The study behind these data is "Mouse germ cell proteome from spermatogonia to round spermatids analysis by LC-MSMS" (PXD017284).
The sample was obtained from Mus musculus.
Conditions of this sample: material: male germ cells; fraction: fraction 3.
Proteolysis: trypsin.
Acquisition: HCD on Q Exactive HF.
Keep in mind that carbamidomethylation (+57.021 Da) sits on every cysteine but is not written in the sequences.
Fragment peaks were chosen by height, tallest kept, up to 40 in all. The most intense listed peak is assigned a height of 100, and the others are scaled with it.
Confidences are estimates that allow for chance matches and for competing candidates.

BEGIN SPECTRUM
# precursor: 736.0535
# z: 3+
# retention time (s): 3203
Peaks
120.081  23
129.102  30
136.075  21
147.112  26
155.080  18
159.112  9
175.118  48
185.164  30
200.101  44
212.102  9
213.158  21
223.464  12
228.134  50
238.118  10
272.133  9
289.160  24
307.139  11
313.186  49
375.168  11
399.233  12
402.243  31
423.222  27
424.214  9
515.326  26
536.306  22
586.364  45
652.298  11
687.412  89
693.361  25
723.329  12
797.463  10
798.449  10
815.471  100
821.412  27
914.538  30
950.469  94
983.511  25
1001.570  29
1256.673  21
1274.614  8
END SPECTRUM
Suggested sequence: GAVASGHLQEPGTSVQTALLNR, 99%
Elemental formula: C93H156N30O32 | Monoisotopic mass: 2205.1502 Da | Mass error: -5.2 ppm | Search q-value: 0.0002 | Source protein: Aftiphilin (Aftph, Q80WT5) | Protein's organism: Mus musculus | Precursor neutral mass: 2205.139 Da
Ion assignments: 155.080 is PG internal, 175.118 is y_1, 228.134 is b_3, 272.133 is y_2-NH3, 289.160 is y_2, 399.233 is y_7-H2O 2+, 402.243 is y_3, 515.326 is y_4, 586.364 is y_5, 687.412 is y_6, 693.361 is b_8, 797.463 is y_7-H2O, 798.449 is y_7-NH3, 815.471 is y_7, 821.412 is b_9, 914.538 is y_8, 950.469 is b_10, 1001.570 is y_9, 1274.614 is b_14-H2O